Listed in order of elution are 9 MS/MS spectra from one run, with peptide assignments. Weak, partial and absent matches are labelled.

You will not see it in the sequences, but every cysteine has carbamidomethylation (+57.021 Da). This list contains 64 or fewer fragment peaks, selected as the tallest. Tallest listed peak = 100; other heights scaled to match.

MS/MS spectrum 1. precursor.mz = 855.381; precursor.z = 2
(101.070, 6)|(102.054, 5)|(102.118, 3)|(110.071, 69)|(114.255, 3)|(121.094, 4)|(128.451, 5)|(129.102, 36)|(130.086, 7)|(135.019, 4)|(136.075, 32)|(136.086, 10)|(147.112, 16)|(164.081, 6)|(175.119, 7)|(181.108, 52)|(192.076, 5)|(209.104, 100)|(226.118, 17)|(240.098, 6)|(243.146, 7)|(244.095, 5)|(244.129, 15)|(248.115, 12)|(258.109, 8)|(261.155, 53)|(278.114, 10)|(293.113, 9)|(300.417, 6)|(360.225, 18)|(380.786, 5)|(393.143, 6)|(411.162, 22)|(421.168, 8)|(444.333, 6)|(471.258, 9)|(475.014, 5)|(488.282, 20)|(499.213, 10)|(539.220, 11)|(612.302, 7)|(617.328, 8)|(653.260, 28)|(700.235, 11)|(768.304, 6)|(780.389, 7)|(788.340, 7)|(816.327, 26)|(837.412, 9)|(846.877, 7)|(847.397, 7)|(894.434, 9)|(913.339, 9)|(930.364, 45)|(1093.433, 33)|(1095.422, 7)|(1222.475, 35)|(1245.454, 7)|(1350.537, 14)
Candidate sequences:
1. HASDQNYNYEQVNK (prob. 0.99)
Elemental formula: C72H104N22O27
Explained intensity: 81%
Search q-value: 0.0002
Annotated peaks: 147.112 y1; 261.155 y2; 360.225 y3; 488.282 y4; 617.328 y5; 780.389 y6; 894.434 y7; 209.104 b2; 411.162 b4; 539.220 b5; 653.260 b6; 816.327 b7; 930.364 b8; 1093.433 b9; 1222.475 b10; 1350.537 b11; 129.102 y1-H2O; 130.086 y1-NH3; 243.146 y2-H2O; 244.129 y2-NH3; 471.258 y4-NH3; 913.339 b8-NH3; 181.108 a2; 846.877 prec-NH3^2; 240.098 int EQ-H2O; 244.095 int DQ; 258.109 int EQ; 278.114 int NY; 293.113 int YE; 421.168 int YEQ; 101.070 imm. Q; 102.054 imm. E; 110.071 imm. H; 136.075 imm. Y

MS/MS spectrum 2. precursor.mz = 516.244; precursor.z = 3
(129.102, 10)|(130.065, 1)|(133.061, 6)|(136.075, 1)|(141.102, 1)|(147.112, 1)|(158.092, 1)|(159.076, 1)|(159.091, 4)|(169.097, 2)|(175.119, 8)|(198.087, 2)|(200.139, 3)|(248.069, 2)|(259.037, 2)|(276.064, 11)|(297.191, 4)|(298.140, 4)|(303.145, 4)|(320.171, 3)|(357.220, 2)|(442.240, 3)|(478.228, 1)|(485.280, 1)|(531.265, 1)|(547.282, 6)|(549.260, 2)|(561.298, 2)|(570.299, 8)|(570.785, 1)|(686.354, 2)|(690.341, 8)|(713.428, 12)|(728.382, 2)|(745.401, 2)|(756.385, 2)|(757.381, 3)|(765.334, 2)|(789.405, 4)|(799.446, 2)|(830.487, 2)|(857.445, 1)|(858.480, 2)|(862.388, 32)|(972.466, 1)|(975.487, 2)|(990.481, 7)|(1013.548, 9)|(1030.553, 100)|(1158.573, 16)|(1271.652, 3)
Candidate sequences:
1. DCLPAKPSEATSDR (prob. 0.99)
Elemental formula: C62H103N19O25S
Explained intensity: 29%
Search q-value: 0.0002
Annotated peaks: 175.119 y1; 478.228 y4; 549.260 y5; 765.334 y7; 862.388 y8; 990.481 y9; 531.265 y10^2; 1158.573 y11; 1271.652 y12; 276.064 b2; 158.092 y1-NH3; 972.466 y9-H2O; 570.785 y11-H2O^2; 248.069 a2; 297.191 int PAK
Probable co-eluting peptide: RGEVQWVEEEKR (3+), giving 442.240 b4; 561.298 y4; 570.299 b5; 690.341 y5; 789.405 y6; 975.487 y7

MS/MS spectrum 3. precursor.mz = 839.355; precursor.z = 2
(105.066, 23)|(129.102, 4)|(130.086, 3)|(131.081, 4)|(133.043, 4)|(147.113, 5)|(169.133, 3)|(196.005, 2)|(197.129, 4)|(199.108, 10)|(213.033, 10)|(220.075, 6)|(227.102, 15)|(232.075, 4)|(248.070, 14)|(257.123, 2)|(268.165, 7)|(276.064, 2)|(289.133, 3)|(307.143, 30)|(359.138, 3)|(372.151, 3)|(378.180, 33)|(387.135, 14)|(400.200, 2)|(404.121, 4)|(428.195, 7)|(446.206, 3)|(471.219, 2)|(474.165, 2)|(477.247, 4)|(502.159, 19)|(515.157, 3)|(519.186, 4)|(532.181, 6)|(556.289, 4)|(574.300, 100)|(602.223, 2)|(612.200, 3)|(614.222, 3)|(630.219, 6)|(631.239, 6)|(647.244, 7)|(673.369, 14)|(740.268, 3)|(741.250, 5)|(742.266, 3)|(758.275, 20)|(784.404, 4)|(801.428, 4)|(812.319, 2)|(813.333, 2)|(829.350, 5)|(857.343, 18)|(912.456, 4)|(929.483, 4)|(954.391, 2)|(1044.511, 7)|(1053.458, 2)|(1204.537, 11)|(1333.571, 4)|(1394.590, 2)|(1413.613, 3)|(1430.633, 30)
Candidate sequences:
1. SCPECDQQVPVACK (prob. 0.99)
Elemental formula: C66H108N20O25S3
Explained intensity: 77%
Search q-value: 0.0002
Annotated peaks: 147.113 y1; 307.143 y2; 378.180 y3; 477.247 y4; 574.300 y5; 673.369 y6; 801.428 y7; 929.483 y8; 1044.511 y9; 1204.537 y10; 1430.633 y12; 248.070 b2; 474.165 b4; 129.102 y1-H2O; 130.086 y1-NH3; 289.133 y2-H2O; 784.404 y7-NH3; 912.456 y8-NH3; 1413.613 y12-NH3; 220.075 a2; 169.133 int VP-CO; 197.129 int VP; 199.108 int PE-CO; 227.102 int PE; 232.075 int AC; 257.123 int QQ; 268.165 int PVA; 276.064 int CD; 372.151 int DQQ; 387.135 int CPE; 404.121 int CDQ; 428.195 int PVAC; 471.219 int DQQV; 502.159 int PECD; 532.181 int CDQQ; 630.219 int PECDQ; 758.275 int PECDQQ; 133.043 imm. C(cam)

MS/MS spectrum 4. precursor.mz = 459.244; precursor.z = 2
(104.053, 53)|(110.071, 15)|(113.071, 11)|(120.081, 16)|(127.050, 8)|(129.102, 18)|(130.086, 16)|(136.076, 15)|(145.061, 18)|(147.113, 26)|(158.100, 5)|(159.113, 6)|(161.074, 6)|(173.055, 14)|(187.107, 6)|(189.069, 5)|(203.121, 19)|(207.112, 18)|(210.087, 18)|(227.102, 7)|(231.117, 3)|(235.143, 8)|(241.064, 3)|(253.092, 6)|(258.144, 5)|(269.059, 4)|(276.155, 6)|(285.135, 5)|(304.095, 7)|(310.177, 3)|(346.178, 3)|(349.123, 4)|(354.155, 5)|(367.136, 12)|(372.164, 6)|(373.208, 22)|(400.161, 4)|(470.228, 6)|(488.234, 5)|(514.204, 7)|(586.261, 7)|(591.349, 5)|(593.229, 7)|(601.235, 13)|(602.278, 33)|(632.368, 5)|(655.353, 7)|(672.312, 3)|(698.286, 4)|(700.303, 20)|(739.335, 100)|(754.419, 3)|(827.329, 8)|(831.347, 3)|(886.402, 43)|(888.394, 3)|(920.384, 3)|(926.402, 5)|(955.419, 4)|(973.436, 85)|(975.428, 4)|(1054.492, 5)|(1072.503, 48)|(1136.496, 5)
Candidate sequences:
1. YVM[Oxidation]VVYK (prob. 0.98)
Elemental formula: C44H68N8O11S
Explained intensity: 19%
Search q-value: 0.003
Annotated peaks: 147.113 y1; 310.177 y2; 655.353 y5; 754.419 y6; 129.102 y1-H2O; 130.086 y1-NH3; 591.349 y5-CH4SO; 346.178 b3-CH4SO; 235.143 a2; 104.053 imm. M; 136.076 imm. Y

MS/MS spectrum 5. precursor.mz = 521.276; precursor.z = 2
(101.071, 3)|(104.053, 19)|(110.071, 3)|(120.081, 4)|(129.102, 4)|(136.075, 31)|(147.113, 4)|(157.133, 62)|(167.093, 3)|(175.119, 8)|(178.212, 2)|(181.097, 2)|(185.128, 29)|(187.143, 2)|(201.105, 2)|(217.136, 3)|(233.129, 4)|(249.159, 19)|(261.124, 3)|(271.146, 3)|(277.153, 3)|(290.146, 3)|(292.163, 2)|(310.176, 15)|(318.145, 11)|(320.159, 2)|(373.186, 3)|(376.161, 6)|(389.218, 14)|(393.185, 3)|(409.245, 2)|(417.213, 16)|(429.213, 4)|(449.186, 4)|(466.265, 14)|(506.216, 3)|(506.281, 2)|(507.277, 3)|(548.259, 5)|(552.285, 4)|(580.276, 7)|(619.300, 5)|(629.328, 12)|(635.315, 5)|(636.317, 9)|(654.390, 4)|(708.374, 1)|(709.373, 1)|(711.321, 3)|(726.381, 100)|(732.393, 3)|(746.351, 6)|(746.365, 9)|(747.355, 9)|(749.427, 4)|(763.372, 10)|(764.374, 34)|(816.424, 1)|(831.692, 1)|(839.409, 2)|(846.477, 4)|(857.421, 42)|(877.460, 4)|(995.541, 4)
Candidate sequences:
1. AIMPYGVYK (prob. 0.99)
Elemental formula: C50H76N10O12S
Explained intensity: 64%
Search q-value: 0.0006
Annotated peaks: 147.113 y1; 310.176 y2; 409.245 y3; 466.265 y4; 629.328 y5; 726.381 y6; 857.421 y7; 429.213 y7^2; 185.128 b2; 129.102 y1-H2O; 292.163 y2-H2O; 157.133 a2; 233.129 int PY-CO; 261.124 int PY; 318.145 int PYG; 320.159 int YGV; 417.213 int PYGV; 449.186 int MPYG; 580.276 int PYGVY; 104.053 imm. M; 136.075 imm. Y

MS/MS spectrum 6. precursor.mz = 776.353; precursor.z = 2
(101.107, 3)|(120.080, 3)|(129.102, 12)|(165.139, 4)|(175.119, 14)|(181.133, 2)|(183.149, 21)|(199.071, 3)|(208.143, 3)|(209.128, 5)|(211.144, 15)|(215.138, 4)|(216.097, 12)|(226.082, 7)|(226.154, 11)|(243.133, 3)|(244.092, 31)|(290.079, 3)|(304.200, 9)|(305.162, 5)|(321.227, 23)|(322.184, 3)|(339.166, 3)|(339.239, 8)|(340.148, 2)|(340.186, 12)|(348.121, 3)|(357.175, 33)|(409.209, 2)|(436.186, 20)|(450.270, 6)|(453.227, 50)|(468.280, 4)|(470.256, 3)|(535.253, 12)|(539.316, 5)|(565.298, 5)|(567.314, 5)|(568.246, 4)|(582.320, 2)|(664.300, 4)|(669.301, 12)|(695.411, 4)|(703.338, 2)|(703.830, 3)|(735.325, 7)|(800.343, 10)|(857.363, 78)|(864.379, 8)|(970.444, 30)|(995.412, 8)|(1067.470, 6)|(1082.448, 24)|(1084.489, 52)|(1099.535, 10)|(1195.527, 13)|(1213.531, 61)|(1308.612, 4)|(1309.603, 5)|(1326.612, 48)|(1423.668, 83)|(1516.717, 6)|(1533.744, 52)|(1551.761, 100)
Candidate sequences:
1. NELLSMEAEVCEK (prob. 0.99)
Elemental formula: C63H106N16O25S2
Explained intensity: 27%
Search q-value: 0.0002
Annotated peaks: 436.186 y3; 535.253 y4; 664.300 y5; 735.325 y6; 864.379 y7; 995.412 y8; 1082.448 y9; 1195.527 y10; 1308.612 y11; 244.092 b2; 357.175 b3; 470.256 b4; 129.102 y1-H2O; 226.082 b2-H2O; 339.166 b3-H2O; 340.148 b3-NH3; 453.227 b4-NH3; 800.343 b7-NH3; 216.097 a2; 348.121 int SME; 101.107 imm. K

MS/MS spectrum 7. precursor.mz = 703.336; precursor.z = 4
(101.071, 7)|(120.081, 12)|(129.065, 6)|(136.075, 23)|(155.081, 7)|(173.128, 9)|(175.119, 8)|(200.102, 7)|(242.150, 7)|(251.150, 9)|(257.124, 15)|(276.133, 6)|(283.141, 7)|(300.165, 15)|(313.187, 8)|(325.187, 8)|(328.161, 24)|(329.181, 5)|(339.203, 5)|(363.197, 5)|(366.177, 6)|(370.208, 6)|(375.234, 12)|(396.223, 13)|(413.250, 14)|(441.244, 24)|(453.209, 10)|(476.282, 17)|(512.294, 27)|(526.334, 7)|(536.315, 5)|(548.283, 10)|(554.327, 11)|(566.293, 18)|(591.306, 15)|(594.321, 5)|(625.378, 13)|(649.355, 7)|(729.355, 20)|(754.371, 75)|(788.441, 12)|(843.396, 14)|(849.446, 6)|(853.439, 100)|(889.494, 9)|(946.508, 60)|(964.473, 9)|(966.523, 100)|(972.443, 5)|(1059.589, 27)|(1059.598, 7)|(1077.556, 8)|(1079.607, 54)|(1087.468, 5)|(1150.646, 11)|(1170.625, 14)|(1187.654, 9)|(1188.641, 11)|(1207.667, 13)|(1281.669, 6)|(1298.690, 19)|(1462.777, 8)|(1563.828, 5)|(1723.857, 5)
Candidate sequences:
1. LHDSLYNEDCTFQQLGTYIHSIR (prob. 0.99)
Elemental formula: C123H184N34O40S
Explained intensity: 38%
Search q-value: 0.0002
Annotated peaks: 175.119 y1; 375.234 y3; 512.294 y4; 625.378 y5; 788.441 y6; 889.494 y7; 946.508 y8; 1059.598 y9; 1187.654 y10; 1462.777 y12; 1563.828 y13; 1723.857 y14; 251.150 b2; 366.177 b3; 453.209 b4; 566.293 b5; 729.355 b6; 843.396 b7; 972.443 b8; 1087.468 b9; 1170.625 y10-NH3; 1298.690 y11-NH3; 649.355 y11-H2O^2; 548.283 b5-H2O; 242.150 int QL; 257.124 int QQ; 276.133 int FQ; 370.208 int QQL; 101.071 imm. Q; 120.081 imm. F; 136.075 imm. Y

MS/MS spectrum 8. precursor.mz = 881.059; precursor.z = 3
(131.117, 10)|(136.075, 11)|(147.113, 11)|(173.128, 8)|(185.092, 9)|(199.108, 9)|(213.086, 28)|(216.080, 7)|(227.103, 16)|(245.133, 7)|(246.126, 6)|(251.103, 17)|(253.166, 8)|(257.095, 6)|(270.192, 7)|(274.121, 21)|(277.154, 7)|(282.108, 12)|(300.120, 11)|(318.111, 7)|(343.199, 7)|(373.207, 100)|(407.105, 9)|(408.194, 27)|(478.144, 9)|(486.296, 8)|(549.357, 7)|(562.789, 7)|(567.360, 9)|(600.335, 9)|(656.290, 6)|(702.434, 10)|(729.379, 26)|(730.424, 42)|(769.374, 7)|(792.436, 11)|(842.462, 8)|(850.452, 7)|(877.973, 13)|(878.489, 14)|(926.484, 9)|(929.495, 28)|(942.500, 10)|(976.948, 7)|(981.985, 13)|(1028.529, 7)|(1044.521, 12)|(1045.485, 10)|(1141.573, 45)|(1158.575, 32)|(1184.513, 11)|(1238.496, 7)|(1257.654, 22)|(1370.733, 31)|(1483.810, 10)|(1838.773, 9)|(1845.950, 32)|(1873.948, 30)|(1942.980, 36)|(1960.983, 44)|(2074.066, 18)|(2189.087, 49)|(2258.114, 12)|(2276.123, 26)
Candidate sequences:
1. ICMDAVIDCVLLECGHM[Oxidation]VTCTK (prob. 0.60)
2. none of these (prob. 0.40)
Annotated peaks: 147.113 y1; 408.194 y3; 1238.496 y10; 1838.773 y15; 1184.513 y20^2; 274.121 b2; 246.126 a2

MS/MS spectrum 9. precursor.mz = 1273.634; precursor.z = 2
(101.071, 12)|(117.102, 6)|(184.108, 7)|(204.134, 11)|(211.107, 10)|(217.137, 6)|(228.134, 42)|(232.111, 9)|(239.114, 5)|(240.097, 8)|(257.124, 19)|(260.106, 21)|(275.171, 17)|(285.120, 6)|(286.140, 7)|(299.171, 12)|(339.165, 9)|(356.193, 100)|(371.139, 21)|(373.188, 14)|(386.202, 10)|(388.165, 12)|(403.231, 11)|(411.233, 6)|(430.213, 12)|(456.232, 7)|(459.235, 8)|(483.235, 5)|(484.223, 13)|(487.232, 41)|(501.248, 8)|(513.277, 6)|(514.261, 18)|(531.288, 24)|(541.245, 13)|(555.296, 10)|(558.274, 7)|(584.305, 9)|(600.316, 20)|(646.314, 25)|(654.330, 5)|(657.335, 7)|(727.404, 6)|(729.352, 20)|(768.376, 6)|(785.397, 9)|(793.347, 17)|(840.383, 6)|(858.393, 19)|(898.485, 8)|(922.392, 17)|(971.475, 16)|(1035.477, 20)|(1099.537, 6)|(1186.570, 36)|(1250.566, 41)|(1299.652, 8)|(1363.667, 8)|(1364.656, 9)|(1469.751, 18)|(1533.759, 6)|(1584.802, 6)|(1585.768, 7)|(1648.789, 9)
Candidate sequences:
1. VQQMIGQIDGLISQLEM[Oxidation]DQQAGK (prob. 0.99)
Elemental formula: C106H180N30O38S2
Explained intensity: 80%
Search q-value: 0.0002
Annotated peaks: 204.134 y2; 275.171 y3; 403.231 y4; 531.288 y5; 646.314 y6; 793.347 y7; 922.392 y8; 1035.477 y9; 1250.566 y11; 1533.759 y14; 1648.789 y15; 228.134 b2; 356.193 b3; 487.232 b4; 600.316 b5; 657.335 b6; 785.397 b7; 898.485 b8; 386.202 y4-NH3; 514.261 y5-NH3; 729.352 y7-CH4SO; 858.393 y8-CH4SO; 971.475 y9-CH4SO; 1099.537 y10-CH4SO; 1186.570 y11-CH4SO; 1299.652 y12-CH4SO; 1469.751 y14-CH4SO; 211.107 b2-NH3; 339.165 b3-NH3; 768.376 b7-NH3; 459.235 a4; 232.111 int QM-CO; 257.124 int QQ; 260.106 int QM; 286.140 int IDG; 299.171 int IGQ; 373.188 int QMI; 388.165 int QQM; 430.213 int QMIG; 501.248 int QQMI; 101.071 imm. Q

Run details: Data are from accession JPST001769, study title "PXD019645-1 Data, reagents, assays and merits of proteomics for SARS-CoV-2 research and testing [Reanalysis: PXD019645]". Proteolysis was carried out with trypsin. Instrument for these spectra: Orbitrap Fusion Lumos.